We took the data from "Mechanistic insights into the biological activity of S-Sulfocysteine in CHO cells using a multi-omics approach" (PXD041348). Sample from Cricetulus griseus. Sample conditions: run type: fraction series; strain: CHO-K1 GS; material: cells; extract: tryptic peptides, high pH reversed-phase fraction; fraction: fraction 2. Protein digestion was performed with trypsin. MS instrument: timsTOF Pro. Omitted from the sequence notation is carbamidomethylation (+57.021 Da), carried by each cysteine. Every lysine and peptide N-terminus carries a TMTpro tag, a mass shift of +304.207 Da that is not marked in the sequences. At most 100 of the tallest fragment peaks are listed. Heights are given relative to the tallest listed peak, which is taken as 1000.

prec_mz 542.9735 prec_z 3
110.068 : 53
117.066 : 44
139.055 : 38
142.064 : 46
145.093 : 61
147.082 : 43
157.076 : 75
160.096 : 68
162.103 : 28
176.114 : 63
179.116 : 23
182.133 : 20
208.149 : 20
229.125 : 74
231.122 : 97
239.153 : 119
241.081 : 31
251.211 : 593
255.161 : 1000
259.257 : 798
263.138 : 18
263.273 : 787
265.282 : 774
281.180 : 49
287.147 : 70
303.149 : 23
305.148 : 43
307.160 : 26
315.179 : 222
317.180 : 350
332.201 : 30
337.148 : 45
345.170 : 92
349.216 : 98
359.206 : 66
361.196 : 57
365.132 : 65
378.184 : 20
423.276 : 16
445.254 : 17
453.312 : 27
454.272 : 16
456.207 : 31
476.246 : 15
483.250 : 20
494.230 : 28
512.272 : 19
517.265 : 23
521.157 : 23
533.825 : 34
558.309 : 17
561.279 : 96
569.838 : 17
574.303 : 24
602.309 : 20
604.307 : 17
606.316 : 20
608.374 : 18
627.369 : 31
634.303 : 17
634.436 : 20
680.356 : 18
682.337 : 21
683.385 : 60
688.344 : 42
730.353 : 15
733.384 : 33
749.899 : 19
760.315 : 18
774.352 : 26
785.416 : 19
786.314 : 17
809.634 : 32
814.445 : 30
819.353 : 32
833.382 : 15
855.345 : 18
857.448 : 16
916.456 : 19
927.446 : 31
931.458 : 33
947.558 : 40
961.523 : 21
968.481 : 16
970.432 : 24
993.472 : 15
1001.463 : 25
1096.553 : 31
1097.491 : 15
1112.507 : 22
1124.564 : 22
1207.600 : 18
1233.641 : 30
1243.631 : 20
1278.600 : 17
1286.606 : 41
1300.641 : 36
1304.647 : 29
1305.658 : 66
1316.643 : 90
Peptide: AKEEAEWR
Conf.: 75%
Measured neutral mass: 1625.899 Da
Labelled peaks: 337.148 [y5-NH3 2+], 361.196 [y2], 533.825 [b4 2+], 561.279 [y4], 819.353 [y6], 1233.641 [y7-H2O]